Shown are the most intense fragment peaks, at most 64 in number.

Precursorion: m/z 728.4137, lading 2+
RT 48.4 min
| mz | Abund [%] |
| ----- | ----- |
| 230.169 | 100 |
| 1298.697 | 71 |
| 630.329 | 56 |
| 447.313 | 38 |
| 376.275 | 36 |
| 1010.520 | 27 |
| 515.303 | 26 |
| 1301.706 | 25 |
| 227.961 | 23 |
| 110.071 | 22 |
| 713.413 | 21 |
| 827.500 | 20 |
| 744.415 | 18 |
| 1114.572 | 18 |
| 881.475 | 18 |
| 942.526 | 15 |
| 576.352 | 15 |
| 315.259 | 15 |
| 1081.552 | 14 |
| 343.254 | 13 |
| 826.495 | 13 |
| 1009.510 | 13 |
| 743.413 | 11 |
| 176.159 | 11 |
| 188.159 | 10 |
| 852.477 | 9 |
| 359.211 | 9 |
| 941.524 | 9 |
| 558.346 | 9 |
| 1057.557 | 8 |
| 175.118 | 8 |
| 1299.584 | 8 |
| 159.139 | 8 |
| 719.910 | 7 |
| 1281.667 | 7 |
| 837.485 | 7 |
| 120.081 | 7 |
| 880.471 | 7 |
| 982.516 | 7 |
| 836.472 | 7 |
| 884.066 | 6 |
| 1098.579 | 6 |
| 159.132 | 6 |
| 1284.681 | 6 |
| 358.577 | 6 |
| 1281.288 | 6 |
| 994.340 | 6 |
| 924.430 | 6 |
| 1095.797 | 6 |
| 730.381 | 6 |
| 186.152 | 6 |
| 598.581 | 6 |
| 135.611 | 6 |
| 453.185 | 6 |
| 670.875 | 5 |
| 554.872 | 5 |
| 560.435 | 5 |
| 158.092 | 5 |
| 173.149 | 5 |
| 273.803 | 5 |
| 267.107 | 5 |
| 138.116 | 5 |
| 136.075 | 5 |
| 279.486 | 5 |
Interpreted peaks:
y1 +K[TMT6plex]	376.28
y2 +A	447.31
y3 +E	576.35
y4 +H	713.41
y5 +L	826.50
y6 +D	941.52
b1 +[TMT6plex]-L	343.25
b3 +GD	515.30
b4 +D	630.33
b5 +L	743.41
b6 +H	880.47
b7 +E	1009.51
y3-H2O	558.35
a1	315.26
a6	852.48
Imm-H	110.07
whole tag	230.17
Proposed sequence: [TMT6plex]-LGDDLHEAK[TMT6plex]
P(correct): 0.99
Formula: C58[13C]8H108N14[15N]2O20; Calculated mass: 1454.8135 Da; Error: -0.4 ppm; Matched intensity: 46%; Cleavages seen: 7 of 8; Precursor neutral mass: 1454.813 Da

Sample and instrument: Taxon: Drosophila melanogaster. Sample conditions: material: embryos; time: 18-24 h after egg laying; extract: anti-HA immunoprecipitation; mixed conditions: BRWD3-HA IP and Oregon-R control IP, 3 replicates each. The protease used was trypsin. Instrument: Orbitrap Fusion; fragmentation: HCD.